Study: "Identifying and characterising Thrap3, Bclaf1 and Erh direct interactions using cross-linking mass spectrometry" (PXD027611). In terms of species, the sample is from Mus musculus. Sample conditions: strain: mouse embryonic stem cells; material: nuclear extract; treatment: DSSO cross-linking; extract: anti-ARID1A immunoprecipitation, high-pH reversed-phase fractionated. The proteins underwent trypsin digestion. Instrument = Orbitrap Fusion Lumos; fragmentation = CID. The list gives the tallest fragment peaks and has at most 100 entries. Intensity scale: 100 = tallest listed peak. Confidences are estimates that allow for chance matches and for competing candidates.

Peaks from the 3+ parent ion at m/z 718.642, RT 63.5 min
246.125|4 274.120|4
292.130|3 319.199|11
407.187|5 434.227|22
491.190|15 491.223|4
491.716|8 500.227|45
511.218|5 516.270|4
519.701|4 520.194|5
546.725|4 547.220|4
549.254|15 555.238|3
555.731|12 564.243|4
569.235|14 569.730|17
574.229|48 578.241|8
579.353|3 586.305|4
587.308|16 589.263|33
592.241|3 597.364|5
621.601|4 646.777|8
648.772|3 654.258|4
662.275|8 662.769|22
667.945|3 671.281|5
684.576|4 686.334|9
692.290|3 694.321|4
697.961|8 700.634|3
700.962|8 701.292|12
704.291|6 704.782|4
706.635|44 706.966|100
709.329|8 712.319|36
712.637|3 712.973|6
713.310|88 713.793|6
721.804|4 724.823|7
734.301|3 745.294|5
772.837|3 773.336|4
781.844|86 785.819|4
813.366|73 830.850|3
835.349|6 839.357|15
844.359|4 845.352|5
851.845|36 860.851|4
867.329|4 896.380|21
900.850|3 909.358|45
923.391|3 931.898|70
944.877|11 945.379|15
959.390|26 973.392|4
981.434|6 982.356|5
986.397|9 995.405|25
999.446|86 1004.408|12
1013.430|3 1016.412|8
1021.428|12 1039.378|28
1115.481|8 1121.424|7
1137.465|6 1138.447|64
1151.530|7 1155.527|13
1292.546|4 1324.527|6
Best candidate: QYANDNGVDGVWTYDDATK with a sodium ion in place of a proton (+21.982 Da); the site is not settled - 90%
Species: Streptococcus sp.
Measured neutral mass: 2152.904 Da
Explained peaks:
ion	m/z
b2-H2O+	274.120
b2+	292.130
y3+	319.199
y7++	407.187
y4+	434.227
y8-H2O++	491.223
y8-NH3++	491.716
y8++	500.227
y5+	549.254
a5+	564.243
b5-H2O+	574.229
b5+	592.241
y17+++	621.601
y11++	646.777
y6+	712.319
parent-H2O+++	712.637
parent-NH3+++	712.973
y13++	724.823
b7-H2O+	745.294
y14-H2O++	772.837
y14-NH3++	773.336
y14++	781.844
y7+	813.366
y15-NH3++	830.850
y15++	839.357
b8-H2O+	844.359
b8-NH3+	845.352
y16++	896.380
y17-NH3++	923.391
y17++	931.898
y8-H2O+	981.434
b9-NH3+	982.356
y8+	999.446
y18++	1013.430
b10-NH3+	1039.378
b11-H2O+	1137.465
b11-NH3+	1138.447
y10+	1155.527
y11+	1292.546
b12-NH3+	1324.527